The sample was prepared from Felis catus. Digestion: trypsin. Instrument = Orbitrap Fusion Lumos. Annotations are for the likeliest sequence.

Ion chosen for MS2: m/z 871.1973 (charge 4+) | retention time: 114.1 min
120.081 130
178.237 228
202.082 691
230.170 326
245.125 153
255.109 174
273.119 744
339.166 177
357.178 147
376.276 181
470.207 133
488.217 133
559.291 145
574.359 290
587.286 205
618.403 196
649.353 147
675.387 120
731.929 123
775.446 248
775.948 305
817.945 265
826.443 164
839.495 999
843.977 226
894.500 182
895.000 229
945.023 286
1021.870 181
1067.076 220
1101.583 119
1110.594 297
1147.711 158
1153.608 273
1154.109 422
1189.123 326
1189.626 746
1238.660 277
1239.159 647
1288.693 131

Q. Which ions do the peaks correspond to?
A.
* 1189.626 = y18^2+ 13C
* 273.119 = b3
* 202.082 = b2
* 1239.159 = y19^2+ 13C
* 1154.109 = y17^2+ 13C
* 230.170 = whole tag
* 1189.123 = y18^2+
* 775.948 = y10^2+ 13C
* 574.359 = y6^2+
* 945.023 = y13^2+
* 1238.660 = y19^2+
* 1153.608 = y17^2+
* 775.446 = y10^2+
* 895.000 = y12^2+ 13C
* 843.977 = y11^2+
* 587.286 = int(PTGTMV)
* 618.403 = y3
* 894.500 = y12^2+
* 376.276 = y1
* 255.109 = b3-H2O
* 1147.711 = y6
* 245.125 = a3
* 357.178 = int(PTGT)
* 488.217 = int(PTGTM)
* 120.081 = immonium F
* 731.929 = y9^2+
* 675.387 = y8^2+
* 1101.583 = y16-NH3^2+

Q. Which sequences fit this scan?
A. NSAFPTGTMVVASSGWTTHSISDGK[TMT6plex]DLEK[TMT6plex] (99%)

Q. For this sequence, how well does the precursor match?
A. Taking 871.1973 as the calculated m/z, the error equals 0.0 ppm.

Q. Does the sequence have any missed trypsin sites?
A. The sequence shows 1: after K25.

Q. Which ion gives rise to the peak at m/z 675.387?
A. The signal at m/z 675.387 is annotated y8^2+: the last 8 residues (SDGKDLEK), charge 2+.

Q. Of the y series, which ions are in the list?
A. y1, y3, y6, y8, y9, y10, y11, y12, y13, y17, y18 and y19.